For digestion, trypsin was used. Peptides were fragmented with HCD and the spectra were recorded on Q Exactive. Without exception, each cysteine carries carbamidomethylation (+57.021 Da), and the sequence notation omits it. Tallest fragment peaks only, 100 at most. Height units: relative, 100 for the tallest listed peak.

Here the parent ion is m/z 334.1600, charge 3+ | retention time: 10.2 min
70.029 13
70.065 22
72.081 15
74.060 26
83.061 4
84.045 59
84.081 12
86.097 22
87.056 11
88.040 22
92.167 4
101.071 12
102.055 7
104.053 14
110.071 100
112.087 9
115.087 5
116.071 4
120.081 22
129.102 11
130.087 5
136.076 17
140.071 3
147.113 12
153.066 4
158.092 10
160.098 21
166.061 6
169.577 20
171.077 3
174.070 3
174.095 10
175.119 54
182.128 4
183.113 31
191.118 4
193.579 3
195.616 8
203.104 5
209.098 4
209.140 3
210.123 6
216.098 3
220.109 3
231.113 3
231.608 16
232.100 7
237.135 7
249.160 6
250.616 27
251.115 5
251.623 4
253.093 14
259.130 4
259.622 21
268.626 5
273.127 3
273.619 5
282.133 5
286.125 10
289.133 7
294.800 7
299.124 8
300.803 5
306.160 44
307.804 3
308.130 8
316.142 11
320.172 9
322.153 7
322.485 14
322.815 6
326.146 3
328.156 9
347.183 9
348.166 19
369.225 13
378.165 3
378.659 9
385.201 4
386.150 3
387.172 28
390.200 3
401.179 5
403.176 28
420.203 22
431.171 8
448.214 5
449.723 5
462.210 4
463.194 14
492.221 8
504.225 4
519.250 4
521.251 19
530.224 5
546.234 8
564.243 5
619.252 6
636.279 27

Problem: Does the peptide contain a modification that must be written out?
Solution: None to report.

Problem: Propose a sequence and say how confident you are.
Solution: QVHDTNMR
ID confidence: secure, 99%

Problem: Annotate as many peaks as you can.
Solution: V immonium 72.081 | T immonium 74.060 | Q-NH3 immonium 84.045 | N immonium 87.056 | D immonium 88.040 | a1 101.071 | M immonium 104.053 | H immonium 110.071 | R-NH3 immonium 112.087 | y1-NH3 158.092 | b3-H2O^2 174.095 | y1 175.119 | int VH-CO 209.140 | b2-H2O 210.123 | int TN 216.098 | b4-H2O^2 231.608 | b4-NH3^2 232.100 | int VH 237.135 | int HD 253.093 | b5-H2O^2 282.133 | y2-NH3 289.133 | y2 306.160 | parent-H2O^3 328.156 | b3-H2O 347.183 | b3-NH3 348.166 | y6-H2O^2 378.165 | y6-NH3^2 378.659 | y6^2 387.172 | y3-NH3 403.176 | y3 420.203 | b4-H2O 462.210 | b4-NH3 463.194 | y4-NH3 504.225 | y4 521.251 | b5-NH3 564.243 | y5-NH3 619.252 | y5 636.279